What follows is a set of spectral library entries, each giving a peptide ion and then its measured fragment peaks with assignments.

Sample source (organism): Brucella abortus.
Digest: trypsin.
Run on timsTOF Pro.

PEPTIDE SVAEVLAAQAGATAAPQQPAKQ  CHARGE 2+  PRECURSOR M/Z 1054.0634
258.144 5 b3
275.173 8 y2
297.172 4
346.207 4 y3
369.181 4 b4-H2O
397.208 4
443.261 72 y4
443.289 7
460.267 4
469.242 5
486.177 4
486.259 18 b5
529.270 4
553.299 6
554.317 6
563.321 8
571.313 14 y5
581.331 39 b6-H2O
599.335 20 b6
599.360 5
617.326 6
624.337 4
625.342 5
634.351 5
640.342 6
642.338 6
652.358 17 b7-H2O
653.389 6
669.376 19
699.373 7 y6
713.423 4 a8
721.396 5
723.401 10 b8-H2O
723.421 8
741.413 26 b8
742.395 4
756.398 7
778.426 5
796.396 4
796.433 100 y7
796.456 13
850.472 4
867.470 25 y8
867.505 9
869.466 18 b9
925.498 5 y19++
938.508 18 y9
940.509 29 b10
961.515 7
982.527 4
997.530 6 b11
1033.071 4
1039.560 20 y10
1068.567 9 b12
1071.550 5
1110.587 7 y11
1167.606 17 y12
1169.594 11
1169.619 12 b13
1238.639 14 y13
1312.693 20
1437.755 7 y15
2090.105 33
2108.127 37
Confidence in the match: 99%

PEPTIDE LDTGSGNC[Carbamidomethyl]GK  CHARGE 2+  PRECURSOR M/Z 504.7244
220.111 13
229.118 13 b2
246.106 10 int TGS
256.093 21
284.120 12
309.102 14
316.146 9
317.110 9
319.143 9
327.199 7
349.905 10
351.136 12
358.114 7
364.167 14 y3
373.153 10
379.055 10
387.164 7
407.164 7
416.173 11
416.211 10
422.828 12
425.150 7
426.185 12
430.160 9
436.221 8
439.176 26 y9-H2O++
442.891 11
443.194 7
444.158 9
452.706 6
454.719 12
469.167 7
474.215 9 b5
476.155 11
476.245 8
478.207 7 y4
479.669 14
487.218 8
496.722 10
518.214 9
528.189 6
535.233 31 y5
560.296 7
569.256 7
574.284 10
604.258 6
611.332 10
622.257 35 y6
622.296 11
624.264 21
643.245 7
672.347 11
673.197 8
679.282 100 y7
682.295 10
705.378 8
762.327 31
762.338 11
763.302 6 y8-NH3
780.323 67
780.330 52 y8
827.260 8
877.337 15 y9-H2O
895.354 55 y9
Confidence in the match: 99%

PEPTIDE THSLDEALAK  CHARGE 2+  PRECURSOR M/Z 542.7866
218.142 4
222.089 5
253.091 6
282.116 7
282.798 4
288.207 30
291.165 7
300.191 5
303.167 5
316.146 14
326.123 4
360.199 5
391.181 5
402.270 6 y4
403.270 8
436.747 6
445.180 4
446.218 5
452.200 4
461.682 5
463.190 5
483.763 6
492.263 20 y9++
493.751 4
497.245 6
498.217 7
500.232 10
506.782 4
516.230 21
516.265 5
518.257 5
521.271 6
531.318 9 y5
533.782 14 precursor-H2O++
536.306 5
544.800 23
544.820 21
591.290 6
597.357 4
601.311 4
602.391 5
615.314 7
632.335 5
653.284 13
665.286 5 b6-H2O
674.348 5
682.353 5
683.290 6 b6
689.350 5
726.341 10
753.337 22
759.427 9 y7
782.359 4
790.370 5
797.377 14
828.441 13 y8-H2O
839.417 5
845.466 5
846.454 59 y8
867.421 14 b8
939.462 7
946.495 5
1066.556 30
1084.568 100 precursor
Confidence in the match: 99%

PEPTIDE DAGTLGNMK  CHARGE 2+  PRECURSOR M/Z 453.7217
212.103 6
231.041 7
278.152 19 y2
280.181 5
285.119 7
286.158 5
292.171 5
319.109 6
345.143 18 b4
355.661 8
357.194 7
364.698 5
367.188 6
370.667 9
371.183 8
372.166 6
377.180 5
381.115 6
381.180 5
392.195 39 y3
400.637 6
401.203 13
407.205 11
414.198 5
418.696 6
425.218 24
432.199 6
433.190 5
449.192 6
449.216 90 y4
449.231 8
451.214 18
462.250 5
482.243 5
483.172 6
485.224 5
498.272 13
511.330 6
512.211 7
517.244 5
526.247 7
544.287 5
545.268 12 y5-NH3
546.279 27
556.247 7
557.237 6
557.252 8
562.301 98 y5
572.288 9
574.263 13
586.396 5
593.277 5
603.277 5
627.306 12
646.341 5
663.355 30 y6
664.303 12
677.345 6
685.350 15
702.357 76 y7-H2O
703.380 7
720.332 9
720.367 100 y7
870.414 12
Confidence in the match: 99%